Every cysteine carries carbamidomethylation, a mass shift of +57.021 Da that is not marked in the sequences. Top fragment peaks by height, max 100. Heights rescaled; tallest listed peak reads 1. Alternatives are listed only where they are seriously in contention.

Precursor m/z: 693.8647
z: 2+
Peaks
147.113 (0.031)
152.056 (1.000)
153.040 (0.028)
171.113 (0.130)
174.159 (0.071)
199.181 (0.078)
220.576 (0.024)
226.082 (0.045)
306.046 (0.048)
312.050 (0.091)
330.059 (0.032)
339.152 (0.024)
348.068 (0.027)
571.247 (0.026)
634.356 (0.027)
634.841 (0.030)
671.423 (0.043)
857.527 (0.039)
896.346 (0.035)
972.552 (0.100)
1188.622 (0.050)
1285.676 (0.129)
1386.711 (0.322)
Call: TPSEN(deam)SVAAQLLR (strong, 90%)
Chemical formula: C58H99N17O22
Error: -0.2 ppm
Bonds covered: 5 of 12
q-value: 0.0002
Protein match: Nicalin (nra-2, A5JYX8)
Residues: 330-342
Observed mass: 1385.715 Da
Ions assigned: 171.113 a2, 634.841 y12-NH3²⁺, 671.423 y6, 857.527 y8, 972.552 y9, 1188.622 y11, 1285.676 y12

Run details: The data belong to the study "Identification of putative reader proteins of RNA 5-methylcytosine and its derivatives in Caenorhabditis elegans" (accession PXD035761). The sample derives from Caenorhabditis elegans. Whole-worm lysate pulldown with biotinylated modified RNA baits; TCEP reduction, iodoacetamide alkylation, Lys-C/trypsin digestion, C18 desalting; nano RP-LC (50 cm EASY-Spray C18, 4 h gradient) on Q Exactive, DDA top-15 HCD; MaxQuant, iBAQ. Sample details: material: whole worm lysate, RNA bait pulldown; time: gravid adult; medium: NGM plates with E. coli HB101. Proteolysis was carried out with trypsin. Spectrometer: Q Exactive. Multiply charged fragments may be listed at their singly charged m/z, since the data were charge-deconvoluted.